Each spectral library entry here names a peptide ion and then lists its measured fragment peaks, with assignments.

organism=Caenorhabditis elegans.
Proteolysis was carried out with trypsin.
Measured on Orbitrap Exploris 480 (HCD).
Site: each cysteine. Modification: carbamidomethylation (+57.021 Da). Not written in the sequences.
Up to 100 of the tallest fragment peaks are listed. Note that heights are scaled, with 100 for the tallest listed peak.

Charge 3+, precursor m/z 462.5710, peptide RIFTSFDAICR
(120.080 100) imm. F
(123.329 14)
(129.102 17)
(163.623 10)
(164.632 14)
(164.791 11)
(224.620 12) y(3)++
(335.149 15) y(2)
(448.231 31) y(3)
(519.271 26) y(4)
(587.329 14) b(5)-H2O
(605.341 31) b(5)
(634.294 21) y(5)
(752.110 13)
(867.431 21) b(7)
Match probability: 0.99

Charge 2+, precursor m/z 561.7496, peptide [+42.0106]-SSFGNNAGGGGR
(120.080 100) imm. F
(124.422 4)
(129.065 5)
(129.101 22)
(130.086 7)
(131.081 20)
(136.075 19)
(141.065 5)
(143.081 4)
(147.112 21)
(155.081 16)
(157.132 9)
(158.091 6) y(1)-NH3
(159.075 27)
(161.091 12)
(166.049 9)
(171.075 11)
(173.092 4)
(175.118 21) y(1)
(181.059 6)
(183.076 33)
(189.085 17) a(2)
(199.070 21) b(2)-H2O
(199.105 4)
(200.102 52)
(207.112 26)
(217.080 8) b(2)
(224.101 5)
(226.117 7)
(232.139 4) y(2)
(233.163 16)
(235.108 6)
(242.112 22)
(244.164 5)
(247.107 6)
(258.144 10)
(275.171 6)
(289.159 19) y(3)
(300.130 15) internal NNA
(311.132 6)
(318.142 7)
(329.146 6)
(336.155 4) a(3)
(341.205 8)
(346.137 6) b(3)-H2O
(346.202 12)
(350.134 8)
(402.243 25)
(403.203 53) y(5)
(423.187 6)
(445.700 4)
(451.711 4)
(459.290 11)
(461.170 5)
(462.224 8)
(464.719 5)
(465.152 8)
(466.162 4)
(473.723 14)
(474.237 40) y(6)
(482.728 5)
(499.718 5)
(508.232 8)
(517.246 8)
(529.287 4)
(529.746 5)
(533.284 17)
(535.227 5)
(544.242 7)
(552.728 5)
(553.249 8)
(571.255 7) y(7)-NH3
(574.311 21)
(578.246 4)
(588.280 27) y(7)
(647.326 42)
(681.388 14)
(685.320 5)
(702.320 26) y(8)
(742.326 20) y(9)-NH3
(759.346 98) y(9)
(760.362 44)
(761.383 6)
(776.365 44)
(777.359 12)
(780.497 5)
(845.386 8)
(861.361 13)
(862.379 6)
(863.396 62)
(879.480 11)
(906.421 13) y(10)
(907.413 9)
(923.445 60)
(946.421 4)
(964.439 32)
(975.444 5) y(11)-H2O
(1025.406 7)
(1034.485 10)
(1051.488 5)
Match probability: 0.99